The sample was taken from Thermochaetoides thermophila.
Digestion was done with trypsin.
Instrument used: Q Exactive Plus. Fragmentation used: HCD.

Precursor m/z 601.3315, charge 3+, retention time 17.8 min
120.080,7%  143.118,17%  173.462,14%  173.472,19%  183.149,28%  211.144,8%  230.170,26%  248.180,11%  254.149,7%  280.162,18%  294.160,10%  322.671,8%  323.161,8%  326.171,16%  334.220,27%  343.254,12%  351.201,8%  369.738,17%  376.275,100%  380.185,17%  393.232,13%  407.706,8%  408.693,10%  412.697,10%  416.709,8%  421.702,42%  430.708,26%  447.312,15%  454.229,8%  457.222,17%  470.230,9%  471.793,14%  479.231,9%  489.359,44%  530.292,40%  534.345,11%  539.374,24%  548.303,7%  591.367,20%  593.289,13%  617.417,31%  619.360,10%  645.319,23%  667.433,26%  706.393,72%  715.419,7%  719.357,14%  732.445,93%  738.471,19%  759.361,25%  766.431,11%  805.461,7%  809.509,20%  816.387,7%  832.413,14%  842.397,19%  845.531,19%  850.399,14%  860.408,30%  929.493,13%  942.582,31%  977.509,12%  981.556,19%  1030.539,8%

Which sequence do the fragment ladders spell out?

The precursor sits at m/z 601.3315 with charge 3+, so the neutral mass is 1800.973 Da.

y series read C-terminus first; origin at water plus a proton (19.018):
y1 376.275: +357.257 = K(+229.16)
y2 489.359: +113.084 = L/I
y3 617.417: +128.058 = Q
y4 732.445: +115.028 = D
y5 845.531: +113.086 = L/I
y6 942.582: +97.051 = P
Taking the last y ion from MH+ leaves 859.40 = unidentified residues

b series, read from the N-terminus, starting from a proton (1.007):
b1 393.232: +392.225 = Y with the terminal +229.16
b2 530.292: +137.060 = H
b3 645.319: +115.027 = a mass that would fit D
b4 759.361: +114.042 = N
b5 860.408: +101.047 = T

So far the sequence reads (+229.16)-YH{115.027}NTPLDQLK(+229.16), with masses in place of the unread parts. Each L may be isoleucine.

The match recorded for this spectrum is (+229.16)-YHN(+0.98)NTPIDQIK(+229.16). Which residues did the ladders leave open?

115.027 = N(+0.98) (calculated 115.027)
Total: 1800.978 Da calculated, 1800.973 Da from the precursor.

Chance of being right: 90%
Other possibilities: (+229.16)-YHNN(+0.98)TPIDQIK(+229.16), probability 10%
Identified fragments under the best match: 183.149 = internal-PI-CO; 211.144 = internal-PI; 230.170 = cleaved tag; 323.161 = b3++; 326.171 = internal-PID; 376.275 = y1; 380.185 = b4++; 393.232 = b1; 421.702 = b5-H2O++; 430.708 = b5++; 454.229 = internal-PIDQ; 470.230 = b6-H2O++; 471.793 = y6++; 479.231 = b6++; 489.359 = y2; 530.292 = b2; 593.289 = b8++; 617.417 = y3; 645.319 = b3; 715.419 = y4-NH3; 732.445 = y4; 759.361 = b4; 832.413 = a5; 842.397 = b5-H2O; 845.531 = y5; 860.408 = b5; 942.582 = y6